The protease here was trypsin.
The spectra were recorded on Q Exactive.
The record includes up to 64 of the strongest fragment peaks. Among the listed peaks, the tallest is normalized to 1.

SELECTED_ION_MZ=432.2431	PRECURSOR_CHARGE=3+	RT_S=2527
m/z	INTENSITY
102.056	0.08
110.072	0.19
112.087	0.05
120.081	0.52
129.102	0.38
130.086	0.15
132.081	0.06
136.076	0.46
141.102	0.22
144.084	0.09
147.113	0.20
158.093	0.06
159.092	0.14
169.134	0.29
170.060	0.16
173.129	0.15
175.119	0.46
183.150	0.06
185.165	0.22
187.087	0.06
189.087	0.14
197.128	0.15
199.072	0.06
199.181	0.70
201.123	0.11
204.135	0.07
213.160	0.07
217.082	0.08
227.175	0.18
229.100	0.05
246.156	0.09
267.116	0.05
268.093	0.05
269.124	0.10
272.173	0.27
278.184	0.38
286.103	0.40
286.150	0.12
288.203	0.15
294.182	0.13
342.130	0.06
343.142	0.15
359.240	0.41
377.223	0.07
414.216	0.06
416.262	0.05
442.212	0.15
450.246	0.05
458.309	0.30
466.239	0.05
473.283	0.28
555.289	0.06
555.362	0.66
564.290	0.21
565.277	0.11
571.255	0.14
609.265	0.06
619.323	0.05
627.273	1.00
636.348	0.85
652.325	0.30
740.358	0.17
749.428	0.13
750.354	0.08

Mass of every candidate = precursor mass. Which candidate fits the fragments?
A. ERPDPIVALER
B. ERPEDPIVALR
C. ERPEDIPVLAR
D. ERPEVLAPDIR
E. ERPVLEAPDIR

Candidate C: ERPEDIPVLAR. The b and y ions that match come to 3 for A, 6 for B, 9 for C, 3 for D and 3 for E.

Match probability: 99%
Peaks accounted for: 102.056 (a1); 112.087 (imm. R-NH3); 158.093 (y1-NH3); 175.119 (y1); 246.156 (y2); 269.124 (b2-NH3); 278.184 (y5++); 286.150 (b2); 342.130 (PED internal); 359.240 (y3); 458.309 (y4); 555.362 (y5); 609.265 (b5-H2O); 627.273 (b5); 740.358 (b6)
Another precursor seems to contribute: LLYGLQR/2 at m/z 431.76, with 227.175 (b2); 416.262 (y3); 473.283 (y4); 636.348 (y5); 749.428 (y6)